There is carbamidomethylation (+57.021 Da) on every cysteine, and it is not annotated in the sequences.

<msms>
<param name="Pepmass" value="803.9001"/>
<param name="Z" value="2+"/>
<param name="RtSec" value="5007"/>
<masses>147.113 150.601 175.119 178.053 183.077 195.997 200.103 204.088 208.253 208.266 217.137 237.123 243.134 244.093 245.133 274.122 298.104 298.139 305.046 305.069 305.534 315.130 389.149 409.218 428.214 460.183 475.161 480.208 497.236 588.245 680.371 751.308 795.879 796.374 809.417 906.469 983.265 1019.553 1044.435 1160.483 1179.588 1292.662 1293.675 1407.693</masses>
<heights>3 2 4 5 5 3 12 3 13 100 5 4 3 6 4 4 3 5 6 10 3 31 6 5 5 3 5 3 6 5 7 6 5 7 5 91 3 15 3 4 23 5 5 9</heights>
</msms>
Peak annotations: 175.119: y1+ | 409.218: y3+ | 680.371: y6+ | 809.417: y7+ | 906.469: y8+ | 1019.553: y9+ | 1179.588: y10+ | 1292.662: y11+ | 1407.693: y12+ | 200.103: b2+ | 315.130: b3+ | 428.214: b4+ | 588.245: b5+ | 183.077: b2-NH3+ | 298.104: b3-NH3+ | 244.093: internal QD | 274.122: internal LC | 389.149: internal DLC | 1293.675: y11+ M+1
First choice: AQDLCIPETAVSFR (high, 99%)
Mods: only the fixed ones; Chemical formula: C69H111N19O23S; Explained intensity: 54%; Bond coverage: 9 of 13; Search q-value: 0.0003; Residues whose order the peaks leave open: A1-Q2, T9-V11, S12-F13

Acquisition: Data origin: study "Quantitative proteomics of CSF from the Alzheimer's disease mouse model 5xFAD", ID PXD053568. Organism: Mus musculus. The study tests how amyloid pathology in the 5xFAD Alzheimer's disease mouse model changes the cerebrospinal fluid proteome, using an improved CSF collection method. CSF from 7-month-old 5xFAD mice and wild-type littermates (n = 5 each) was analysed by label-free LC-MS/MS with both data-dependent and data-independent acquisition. Sample conditions: material: cerebrospinal fluid. Digestion of the proteins employed trypsin. Spectra were acquired by HCD fragmentation; the instrument was Q Exactive HF.